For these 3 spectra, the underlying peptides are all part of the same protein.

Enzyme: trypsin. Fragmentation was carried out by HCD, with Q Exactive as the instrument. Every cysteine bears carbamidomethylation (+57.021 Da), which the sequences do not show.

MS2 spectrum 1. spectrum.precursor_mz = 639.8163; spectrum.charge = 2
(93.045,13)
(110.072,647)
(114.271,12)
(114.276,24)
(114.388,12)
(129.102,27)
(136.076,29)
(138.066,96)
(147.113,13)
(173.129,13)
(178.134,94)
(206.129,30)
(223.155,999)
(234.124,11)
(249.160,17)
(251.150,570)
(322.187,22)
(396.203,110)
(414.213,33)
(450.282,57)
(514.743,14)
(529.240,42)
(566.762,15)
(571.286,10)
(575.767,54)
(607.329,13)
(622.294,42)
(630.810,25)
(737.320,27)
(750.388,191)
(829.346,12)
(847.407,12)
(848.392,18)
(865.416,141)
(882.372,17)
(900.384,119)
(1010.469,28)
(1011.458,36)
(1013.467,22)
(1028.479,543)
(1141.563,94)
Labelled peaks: y_1 (147.11); y_3 (450.28); y_6 (750.39); y_7 (865.42); y_8 (1028.48); y_8²⁺ (514.74); y_9 (1141.56); y_9²⁺ (571.29); b_2 (251.15); b_3 (414.21); b_4 (529.24); b_7 (829.35); b_9²⁺ (566.76); y_1-H2O (129.10); y_7-H2O (847.41); y_7-NH3 (848.39); y_8-H2O (1010.47); y_8-NH3 (1011.46); b_3-H2O (396.20); a_2 (223.16); parent-H2O²⁺ (630.81); H immonium (110.07); Y immonium (136.08)
Assignment: HIYN[Deamidated]GNEFRK
Estimated confidence: 99%

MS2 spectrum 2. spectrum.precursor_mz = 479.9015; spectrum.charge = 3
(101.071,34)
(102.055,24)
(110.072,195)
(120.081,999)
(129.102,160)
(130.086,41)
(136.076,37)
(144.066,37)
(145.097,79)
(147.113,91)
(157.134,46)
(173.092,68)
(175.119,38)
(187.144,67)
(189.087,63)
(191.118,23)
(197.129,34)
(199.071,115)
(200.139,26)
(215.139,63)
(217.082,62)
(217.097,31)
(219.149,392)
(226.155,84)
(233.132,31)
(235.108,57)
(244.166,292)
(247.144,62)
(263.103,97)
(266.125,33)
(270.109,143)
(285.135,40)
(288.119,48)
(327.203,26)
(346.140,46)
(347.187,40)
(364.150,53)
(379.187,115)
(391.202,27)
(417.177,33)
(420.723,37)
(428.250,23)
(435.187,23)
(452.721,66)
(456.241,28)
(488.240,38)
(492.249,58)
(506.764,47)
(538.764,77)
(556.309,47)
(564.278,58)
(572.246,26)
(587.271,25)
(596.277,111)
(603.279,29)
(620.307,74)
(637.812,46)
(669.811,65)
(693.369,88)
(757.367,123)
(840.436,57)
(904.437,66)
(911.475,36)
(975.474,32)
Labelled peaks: y_1 (147.11); y_2 (244.17); y_3 (391.20); y_4 (492.25); y_5 (620.31); y_6 (757.37); y_6²⁺ (379.19); y_7 (904.44); y_7²⁺ (452.72); y_8 (975.47); y_8²⁺ (488.24); y_9²⁺ (538.76); y_10²⁺ (596.28); y_11²⁺ (669.81); b_2 (247.14); y_1-H2O (129.10); y_1-NH3 (130.09); y_2-H2O (226.16); y_3-CH4SO (327.20); y_4-CH4SO (428.25); y_5-CH4SO (556.31); y_5-NH3 (603.28); y_6-CH4SO (693.37); y_6-CH4SO²⁺ (347.19); y_7-CH4SO (840.44); y_7-CH4SO²⁺ (420.72); y_8-CH4SO (911.48); y_8-CH4SO²⁺ (456.24); y_9-CH4SO²⁺ (506.76); y_10-CH4SO²⁺ (564.28); y_10-H2O²⁺ (587.27); y_11-CH4SO²⁺ (637.81); a_2 (219.15); internal TA-CO (145.10); internal TA (173.09); internal DT-CO (189.09); internal DT-H2O (199.07); internal DT (217.08); internal FD-CO (235.11); internal FD (263.10); internal HQ (266.13); internal DTA-H2O (270.11); internal FH (285.14); internal DTA (288.12); internal FDT-H2O (346.14); internal FDT (364.15); internal FDTA (435.19); Q immonium (101.07); H immonium (110.07); F immonium (120.08)
Assignment: VFDTAFHQTM[Oxidation]PK
Estimated confidence: 99%

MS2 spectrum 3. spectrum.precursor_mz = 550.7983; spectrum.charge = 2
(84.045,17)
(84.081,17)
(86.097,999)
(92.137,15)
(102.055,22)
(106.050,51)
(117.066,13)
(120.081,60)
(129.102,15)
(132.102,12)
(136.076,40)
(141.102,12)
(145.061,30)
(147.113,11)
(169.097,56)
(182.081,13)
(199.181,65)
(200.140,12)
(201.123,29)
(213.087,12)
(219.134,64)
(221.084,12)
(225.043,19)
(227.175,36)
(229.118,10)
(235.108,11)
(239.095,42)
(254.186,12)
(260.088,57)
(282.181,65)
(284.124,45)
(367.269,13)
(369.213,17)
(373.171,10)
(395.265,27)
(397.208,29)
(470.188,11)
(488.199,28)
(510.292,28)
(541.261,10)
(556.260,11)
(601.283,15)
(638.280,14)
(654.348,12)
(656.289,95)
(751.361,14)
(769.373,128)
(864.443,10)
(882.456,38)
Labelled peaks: y_1 (106.05); y_2 (219.13); b_2 (145.06); b_3 (260.09); b_4 (373.17); b_5 (488.20); b_7 (656.29); b_8 (769.37); b_9 (882.46); y_2-H2O (201.12); b_5-H2O (470.19); b_7-H2O (638.28); b_8-H2O (751.36); b_9-H2O (864.44); a_2 (117.07); internal PA-CO (141.10); internal PA (169.10); internal IL-CO (199.18); internal DP (213.09); internal IL (227.18); internal DI (229.12); internal PAI (282.18); internal DPA (284.12); internal PAIL (395.27); internal IDPA (397.21); L/I immonium (86.10)
Assignment: SGDIDPAILIS
Estimated confidence: 99%

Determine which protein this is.
Acetate kinase (ackA, L7VPA4, Thermoclostridium stercorarium).

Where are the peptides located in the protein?
HIYNGNEFRK (43-52), VFDTAFHQTMPK (145-156), SGDIDPAILIS (241-251).

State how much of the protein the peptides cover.
33 of 398 amino acid residues (8%).